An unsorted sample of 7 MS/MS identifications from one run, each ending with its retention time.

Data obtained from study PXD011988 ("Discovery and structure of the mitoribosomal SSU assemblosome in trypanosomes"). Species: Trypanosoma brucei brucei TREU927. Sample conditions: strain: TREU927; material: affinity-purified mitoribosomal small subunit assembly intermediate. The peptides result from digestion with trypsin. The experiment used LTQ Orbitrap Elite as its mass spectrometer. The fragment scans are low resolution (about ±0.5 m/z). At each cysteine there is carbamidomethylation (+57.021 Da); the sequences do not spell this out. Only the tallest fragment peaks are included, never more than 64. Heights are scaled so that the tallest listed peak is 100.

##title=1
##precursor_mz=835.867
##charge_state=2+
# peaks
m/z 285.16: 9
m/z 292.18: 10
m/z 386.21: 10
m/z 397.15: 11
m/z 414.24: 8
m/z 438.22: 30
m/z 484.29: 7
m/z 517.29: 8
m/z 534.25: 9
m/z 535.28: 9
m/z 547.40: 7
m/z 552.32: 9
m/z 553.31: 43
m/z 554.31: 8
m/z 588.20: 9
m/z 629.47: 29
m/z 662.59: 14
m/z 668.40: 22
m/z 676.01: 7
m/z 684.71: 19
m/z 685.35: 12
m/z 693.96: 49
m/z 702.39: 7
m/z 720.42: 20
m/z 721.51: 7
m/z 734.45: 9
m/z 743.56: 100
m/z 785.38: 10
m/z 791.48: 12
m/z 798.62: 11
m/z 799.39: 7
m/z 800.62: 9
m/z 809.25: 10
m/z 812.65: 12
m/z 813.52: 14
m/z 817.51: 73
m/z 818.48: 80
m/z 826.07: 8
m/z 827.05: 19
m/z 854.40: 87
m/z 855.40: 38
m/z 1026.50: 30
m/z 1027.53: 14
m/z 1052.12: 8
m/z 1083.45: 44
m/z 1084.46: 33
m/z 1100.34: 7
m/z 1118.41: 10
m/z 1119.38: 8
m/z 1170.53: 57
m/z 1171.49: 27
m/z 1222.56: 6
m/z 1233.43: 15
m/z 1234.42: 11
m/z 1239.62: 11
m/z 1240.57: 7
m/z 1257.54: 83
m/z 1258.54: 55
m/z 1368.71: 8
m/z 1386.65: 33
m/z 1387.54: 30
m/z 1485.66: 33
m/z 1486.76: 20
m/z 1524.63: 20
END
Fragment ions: y13(2+) = 743.56 | y6 = 854.40 | y11 = 1257.54 | y10 = 1170.53 | y11 isotope = 1258.54 | y12(2+) = 693.96 | y9 = 1083.45 | y4 = 553.31 | y6 isotope = 855.40 | y13 = 1485.66 | y9 isotope = 1084.46 | y12 = 1386.65 | y3 = 438.22 | y8 = 1026.50 | y12 isotope = 1387.54 | y11(2+) = 629.47 | y10 isotope = 1171.49 | y5 = 668.40 | y13 isotope = 1486.76 | b14 = 1524.63 | precursor-18(2+) = 827.05 | b12 = 1233.43 | y8 isotope = 1027.53 | b4-17 = 397.15 | b12 isotope = 1234.42 | y11-18 = 1239.62 | b11 = 1118.41 | a4 = 386.21 | y13-18(2+) = 734.45 | b3 = 285.16 | y4-18 = 535.28 | b6 = 588.20 | b11 isotope = 1119.38 | y4 isotope = 554.31 | y12-18 = 1368.71 | b4 = 414.24 | b8 = 702.39 | b5-17 = 484.29 | b11-18 = 1100.34
Leading candidate: GQVESSGGDWDDYKK [high, 99%]
tR = 14.3 min

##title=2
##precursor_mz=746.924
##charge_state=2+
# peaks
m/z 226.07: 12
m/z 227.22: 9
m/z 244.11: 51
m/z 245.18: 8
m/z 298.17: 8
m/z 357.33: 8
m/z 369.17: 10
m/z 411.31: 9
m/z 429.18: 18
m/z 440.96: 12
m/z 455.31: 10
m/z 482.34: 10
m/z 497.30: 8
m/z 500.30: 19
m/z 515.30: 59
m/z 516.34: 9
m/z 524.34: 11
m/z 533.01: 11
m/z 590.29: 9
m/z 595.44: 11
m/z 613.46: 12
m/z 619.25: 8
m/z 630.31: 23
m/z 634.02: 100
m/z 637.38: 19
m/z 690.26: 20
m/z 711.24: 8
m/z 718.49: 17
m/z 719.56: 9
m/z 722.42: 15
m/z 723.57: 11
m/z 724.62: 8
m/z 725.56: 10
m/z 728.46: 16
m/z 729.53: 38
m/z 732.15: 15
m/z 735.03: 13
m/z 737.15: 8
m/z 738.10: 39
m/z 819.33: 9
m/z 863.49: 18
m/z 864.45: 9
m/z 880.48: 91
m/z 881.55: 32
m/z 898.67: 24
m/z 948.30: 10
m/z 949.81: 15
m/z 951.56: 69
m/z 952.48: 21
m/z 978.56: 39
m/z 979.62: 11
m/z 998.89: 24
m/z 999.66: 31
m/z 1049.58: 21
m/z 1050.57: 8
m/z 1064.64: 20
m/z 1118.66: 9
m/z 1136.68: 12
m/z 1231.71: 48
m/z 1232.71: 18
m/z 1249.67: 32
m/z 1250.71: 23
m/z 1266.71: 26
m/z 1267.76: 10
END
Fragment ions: y12(2+) = 634.02 | y8 = 880.48 | y9 = 951.56 | y5 = 515.30 | y2 = 244.11 | b12-18 = 1231.71 | precursor-18(2+) = 738.10 | b9 = 978.56 | y8 isotope = 881.55 | b12 = 1249.67 | y12 = 1266.71 | b12 isotope = 1250.71 | y6 = 630.31 | y9 isotope = 952.48 | b10 = 1049.58 | y10 = 1064.64 | b8 = 863.49 | b12-18 isotope = 1232.71 | b4 = 429.18 | a7 = 722.42 | y8(2+) = 440.96 | b11 = 1136.68 | b6 = 613.46 | y2-18 = 226.07 | y10(2+) = 533.01 | b6-18 = 595.44 | b5-18 = 524.34 | b9 isotope = 979.62 | y12 isotope = 1267.76 | b4-18 = 411.31 | b11-18 = 1118.66 | y11(2+) = 590.29 | b8 isotope = 864.45 | y5 isotope = 516.34 | b2 = 227.22 | y3 = 357.33 | b10 isotope = 1050.57 | y5-18 = 497.30
Leading candidate: LLSDLAHLDASLPK [high, 99%]
tR = 47.5 min

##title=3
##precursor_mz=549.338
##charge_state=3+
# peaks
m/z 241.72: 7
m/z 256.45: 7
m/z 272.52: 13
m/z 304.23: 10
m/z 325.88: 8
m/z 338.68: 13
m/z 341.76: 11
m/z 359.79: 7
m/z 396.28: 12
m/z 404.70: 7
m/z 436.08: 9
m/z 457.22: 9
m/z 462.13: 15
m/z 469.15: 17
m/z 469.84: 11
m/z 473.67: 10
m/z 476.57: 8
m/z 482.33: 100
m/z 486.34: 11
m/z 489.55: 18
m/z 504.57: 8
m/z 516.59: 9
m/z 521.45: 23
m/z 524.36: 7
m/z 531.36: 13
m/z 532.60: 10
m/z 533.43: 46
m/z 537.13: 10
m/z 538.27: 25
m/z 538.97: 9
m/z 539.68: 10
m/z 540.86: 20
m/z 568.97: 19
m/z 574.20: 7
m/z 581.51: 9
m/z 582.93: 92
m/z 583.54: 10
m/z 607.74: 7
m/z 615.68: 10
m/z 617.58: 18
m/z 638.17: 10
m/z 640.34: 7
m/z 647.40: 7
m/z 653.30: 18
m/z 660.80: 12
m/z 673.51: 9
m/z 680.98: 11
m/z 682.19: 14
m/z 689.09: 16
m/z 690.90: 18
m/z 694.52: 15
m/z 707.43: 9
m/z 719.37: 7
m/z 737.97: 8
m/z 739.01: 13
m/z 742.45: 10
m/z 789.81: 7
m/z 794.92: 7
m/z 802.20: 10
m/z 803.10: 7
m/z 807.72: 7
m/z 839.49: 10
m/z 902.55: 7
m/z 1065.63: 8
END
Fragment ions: y4 = 482.33 | b10(2+) = 582.93 | y9(2+) or b9(2+) = 533.43 | b8(2+) = 469.15 | y12(2+) = 689.09 | b6 = 694.52 | y7 = 839.49 | y5 or b5 = 581.51 | y4(2+) = 241.72 | y11(2+) = 640.34 | b7 = 807.72
Leading candidate: RLPLTLIEEVPLPR [high, 99%]
tR = 58.2 min

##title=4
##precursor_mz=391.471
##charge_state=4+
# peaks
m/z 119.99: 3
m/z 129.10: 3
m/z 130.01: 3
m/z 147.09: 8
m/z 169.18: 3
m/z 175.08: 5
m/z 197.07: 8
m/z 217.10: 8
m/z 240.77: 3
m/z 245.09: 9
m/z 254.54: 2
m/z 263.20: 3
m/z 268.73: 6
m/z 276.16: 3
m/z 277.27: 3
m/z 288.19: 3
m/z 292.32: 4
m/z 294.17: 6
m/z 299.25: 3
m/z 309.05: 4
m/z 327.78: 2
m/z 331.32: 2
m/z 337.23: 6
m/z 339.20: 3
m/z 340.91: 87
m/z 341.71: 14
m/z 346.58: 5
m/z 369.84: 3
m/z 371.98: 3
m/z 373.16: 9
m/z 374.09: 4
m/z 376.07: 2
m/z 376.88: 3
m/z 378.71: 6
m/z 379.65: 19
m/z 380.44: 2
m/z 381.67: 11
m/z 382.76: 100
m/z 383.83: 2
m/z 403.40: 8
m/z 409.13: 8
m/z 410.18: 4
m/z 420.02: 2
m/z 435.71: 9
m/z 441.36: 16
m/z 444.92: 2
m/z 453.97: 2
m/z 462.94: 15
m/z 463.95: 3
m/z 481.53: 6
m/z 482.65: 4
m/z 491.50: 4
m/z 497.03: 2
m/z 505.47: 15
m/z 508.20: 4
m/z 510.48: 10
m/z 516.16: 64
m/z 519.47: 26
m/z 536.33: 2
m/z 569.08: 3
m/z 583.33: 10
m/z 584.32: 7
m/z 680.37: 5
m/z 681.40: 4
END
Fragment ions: y8(2+) = 519.47 | y9(3+) or b7-18(2+) = 379.65 | y11(3+) = 441.36 | b9-18(2+) = 505.47 | y7(2+) = 462.94 | y8-18(2+) = 510.48 | y10(3+) = 403.40 | b4-18 = 409.13 | y1 = 175.08 | Imm-F = 119.99 | y2 = 288.19 | y4 = 536.33
Leading candidate: QLNAVLHNHFTLR [fairly high, 90%]
tR = 24.4 min

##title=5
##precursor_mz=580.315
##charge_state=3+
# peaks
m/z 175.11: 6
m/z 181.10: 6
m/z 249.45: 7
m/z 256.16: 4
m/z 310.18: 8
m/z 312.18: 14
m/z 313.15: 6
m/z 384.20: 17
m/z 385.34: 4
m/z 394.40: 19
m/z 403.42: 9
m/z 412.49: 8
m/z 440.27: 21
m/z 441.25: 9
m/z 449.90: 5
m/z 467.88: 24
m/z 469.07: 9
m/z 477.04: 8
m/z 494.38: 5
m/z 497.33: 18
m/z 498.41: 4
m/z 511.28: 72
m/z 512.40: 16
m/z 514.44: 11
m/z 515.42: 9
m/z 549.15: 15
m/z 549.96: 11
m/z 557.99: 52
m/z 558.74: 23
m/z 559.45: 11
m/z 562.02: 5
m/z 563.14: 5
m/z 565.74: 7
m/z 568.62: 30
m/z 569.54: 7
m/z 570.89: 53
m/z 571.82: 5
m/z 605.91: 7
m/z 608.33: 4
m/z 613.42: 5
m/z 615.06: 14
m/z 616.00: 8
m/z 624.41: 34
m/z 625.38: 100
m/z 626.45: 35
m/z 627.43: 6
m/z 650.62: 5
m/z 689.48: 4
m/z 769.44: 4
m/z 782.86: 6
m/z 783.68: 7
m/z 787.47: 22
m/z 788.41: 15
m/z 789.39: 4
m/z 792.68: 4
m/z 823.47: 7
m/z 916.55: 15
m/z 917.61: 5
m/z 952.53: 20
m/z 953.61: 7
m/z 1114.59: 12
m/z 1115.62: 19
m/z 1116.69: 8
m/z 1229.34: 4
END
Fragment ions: b5 = 625.38 | y4 = 511.28 | y9(2+) = 557.99 | b5 isotope = 626.45 | y5 = 624.41 | b8-18(2+) = 467.88 | b9(2+) = 558.74 | y6 = 787.47 | y3 = 440.27 | b8 = 952.53 | b9 = 1115.62 | y6(2+) = 394.40 | b4 = 497.33 | b3 = 384.20 | y4 isotope = 512.40 | y7 = 916.55 | y2 = 312.18 | b10(2+) = 615.06 | y9 = 1114.59 | b7-18(2+) = 403.42 | b9 isotope = 1116.69 | b8(2+) = 477.04 | b7(2+) = 412.49 | b8 isotope = 953.61 | b7 = 823.47 | b10-18(2+) = 605.91 | y1 = 175.11 | b11(2+) = 650.62 | y7 isotope = 917.61 | y7-18(2+) = 449.90 | y6-18 = 769.44 | b2 = 256.16 | b3 isotope = 385.34 | b4 isotope = 498.41 | b5-17 = 608.33
Leading candidate: RVQLQPTEYLAQHR [high, 99%]
tR = 20.2 min

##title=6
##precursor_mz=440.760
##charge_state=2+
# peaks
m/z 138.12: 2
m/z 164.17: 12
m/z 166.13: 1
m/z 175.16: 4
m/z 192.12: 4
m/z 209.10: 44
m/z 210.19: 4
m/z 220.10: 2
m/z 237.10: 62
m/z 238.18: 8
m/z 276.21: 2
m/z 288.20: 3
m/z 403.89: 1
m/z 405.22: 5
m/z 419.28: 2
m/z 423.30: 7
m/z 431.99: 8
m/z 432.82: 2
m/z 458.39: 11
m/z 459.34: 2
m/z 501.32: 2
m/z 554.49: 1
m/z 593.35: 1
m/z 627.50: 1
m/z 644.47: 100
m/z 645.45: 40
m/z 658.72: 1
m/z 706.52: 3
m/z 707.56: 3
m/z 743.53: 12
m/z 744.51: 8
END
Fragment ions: y5 = 644.47 | b2 = 237.10 | a2 = 209.10 | y5 isotope = 645.45 | y6 = 743.53 | y4 = 458.39 | precursor-18(2+) = 431.99 | y6 isotope = 744.51 | b3 = 423.30 | b3-18 = 405.22 | y1 = 175.16 | b6 = 706.52 | y2 = 288.20 | y4 isotope = 459.34 | b5 = 593.35
Leading candidate: HVWGLLR [high, 99%]
tR = 22.5 min

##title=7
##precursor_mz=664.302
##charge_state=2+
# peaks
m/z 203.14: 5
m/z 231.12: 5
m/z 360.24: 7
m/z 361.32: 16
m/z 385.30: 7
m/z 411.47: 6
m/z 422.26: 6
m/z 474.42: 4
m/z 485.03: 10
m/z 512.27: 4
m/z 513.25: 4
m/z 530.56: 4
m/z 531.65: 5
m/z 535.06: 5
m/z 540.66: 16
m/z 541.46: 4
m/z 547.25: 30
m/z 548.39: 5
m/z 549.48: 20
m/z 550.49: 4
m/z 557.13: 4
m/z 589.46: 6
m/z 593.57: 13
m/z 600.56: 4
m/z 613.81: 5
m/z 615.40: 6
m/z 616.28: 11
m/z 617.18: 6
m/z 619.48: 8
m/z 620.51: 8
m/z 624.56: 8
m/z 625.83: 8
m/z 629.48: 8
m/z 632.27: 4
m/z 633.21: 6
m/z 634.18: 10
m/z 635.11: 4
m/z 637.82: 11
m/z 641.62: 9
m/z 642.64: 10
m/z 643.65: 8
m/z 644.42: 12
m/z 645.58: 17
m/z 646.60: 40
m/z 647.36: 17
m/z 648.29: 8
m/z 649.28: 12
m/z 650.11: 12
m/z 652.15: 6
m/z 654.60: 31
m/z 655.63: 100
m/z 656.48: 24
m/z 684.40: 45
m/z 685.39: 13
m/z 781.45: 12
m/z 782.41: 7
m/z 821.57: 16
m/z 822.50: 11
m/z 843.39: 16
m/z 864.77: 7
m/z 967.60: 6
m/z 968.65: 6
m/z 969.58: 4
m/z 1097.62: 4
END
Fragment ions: precursor-18(2+) = 655.63 | y4 = 684.40 | y3 = 547.25 | y7(2+) = 549.48 | y5 = 821.57 | y2 = 361.32 | y4 isotope = 685.39 | b5 = 644.42 | b6 = 781.45 | y6(2+) = 485.03 | b6 isotope = 782.41 | b3 = 360.24 | y5(2+) = 411.47 | b7 = 967.60 | y3 isotope = 548.39 | b2 = 231.12 | a2 = 203.14 | y7 = 1097.62
Leading candidate: TEEFHHWWR [high, 99%]
tR = 18.9 min